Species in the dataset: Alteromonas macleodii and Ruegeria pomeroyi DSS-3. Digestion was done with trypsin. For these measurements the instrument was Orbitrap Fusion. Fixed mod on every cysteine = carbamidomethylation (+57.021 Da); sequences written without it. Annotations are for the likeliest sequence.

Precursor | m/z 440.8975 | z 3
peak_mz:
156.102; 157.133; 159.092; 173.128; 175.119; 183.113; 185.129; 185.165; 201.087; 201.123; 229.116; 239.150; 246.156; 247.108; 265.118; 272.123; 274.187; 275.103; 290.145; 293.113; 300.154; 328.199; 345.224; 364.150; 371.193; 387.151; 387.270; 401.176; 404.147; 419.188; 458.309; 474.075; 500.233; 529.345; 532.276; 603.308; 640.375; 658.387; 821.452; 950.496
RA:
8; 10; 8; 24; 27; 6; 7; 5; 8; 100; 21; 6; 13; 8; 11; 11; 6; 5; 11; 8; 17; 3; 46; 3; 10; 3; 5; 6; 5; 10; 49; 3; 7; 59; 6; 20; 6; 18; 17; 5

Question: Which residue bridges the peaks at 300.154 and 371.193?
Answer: Taking the difference yields 71.039, in agreement with alanine (A), residue mass 71.037.

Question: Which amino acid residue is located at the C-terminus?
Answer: A, alanine.

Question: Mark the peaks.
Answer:
int. IA-28 157.133
int. IA 185.129
int. AE 201.087
a2 201.123
b2 229.116
y2 246.156
int. EY-28 265.118
int. AAE 272.123
int. EY-18 275.103
int. EY 293.113
b3 300.154
y3-17 328.199
y3 345.224
int. AEY 364.150
b4 371.193
y4 458.309
b5 500.233
y5 529.345
y6-18 640.375
y6 658.387
y7 821.452
y8 950.496

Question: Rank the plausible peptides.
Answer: DIAAEYEALVRA
Estimated confidence: 99%

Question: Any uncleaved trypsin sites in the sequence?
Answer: The sequence shows 1: after R11.